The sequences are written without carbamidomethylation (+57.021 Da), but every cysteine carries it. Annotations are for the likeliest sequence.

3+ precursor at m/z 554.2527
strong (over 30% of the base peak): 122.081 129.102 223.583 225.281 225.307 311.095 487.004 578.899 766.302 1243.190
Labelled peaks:
766.302	y6+
Match: KGGNQAQPNSESCQR
Certainty: 0.60
Other possibilities: none
Precursor neutral mass: 1659.736 Da

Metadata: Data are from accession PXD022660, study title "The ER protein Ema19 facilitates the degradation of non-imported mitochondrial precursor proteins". Organisms in this study: Chlamydomonas reinhardtii and Saccharomyces cerevisiae. The sample: material: cell lysate; medium: full medium with 2% glucose; extract: GFP-Trap co-immunoprecipitation, on-bead tryptic digest. Digestion was done with trypsin. Source instrument: Q Exactive HF. Fragment m/z values are singly charged equivalents where a charge could be assigned, and as recorded otherwise.